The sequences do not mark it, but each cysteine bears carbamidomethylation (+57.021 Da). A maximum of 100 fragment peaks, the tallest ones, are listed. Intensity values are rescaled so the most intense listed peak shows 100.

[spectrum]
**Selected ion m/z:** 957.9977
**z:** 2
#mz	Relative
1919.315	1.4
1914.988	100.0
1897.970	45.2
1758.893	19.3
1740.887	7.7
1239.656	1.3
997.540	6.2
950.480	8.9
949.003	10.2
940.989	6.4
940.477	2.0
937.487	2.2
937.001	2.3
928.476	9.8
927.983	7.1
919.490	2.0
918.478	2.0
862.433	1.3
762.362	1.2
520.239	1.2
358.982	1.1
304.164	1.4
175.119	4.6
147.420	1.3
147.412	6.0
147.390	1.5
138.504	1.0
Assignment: RIQLLEEDLERSEER
Reliability: 90%
Runners-up: none
Theoretical neutral mass: 1913.9807 Da | Error: +0.1 ppm | Matched intensity: 61% | Cleavages seen: 6 of 14 | Neutral mass: 1913.981 Da | Order taken from the database: I2-D8, L9-E10, S12-E13
Identified fragments: 175.119 = y1+, 304.164 = y2+, 520.239 = y4+, 918.478 = y7+, 1758.893 = y14+, 997.540 = b8+, 1239.656 = b10+, 1740.887 = b14+, 862.433 = b14-NH3++, 949.003 = p-H2O++, 1914.988 = p+

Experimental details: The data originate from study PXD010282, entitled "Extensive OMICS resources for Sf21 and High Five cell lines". Species listed for the study: Spodoptera frugiperda and Trichoplusia ni. Sample details: strain: High Five; material: cells; extract: tryptic peptides, high pH reversed-phase prefractionated; method: MaxQuant Andromeda peak list, HCD FTMS. Cleavage enzyme: trypsin. Charge deconvolution was applied to those fragments whose charge was readable.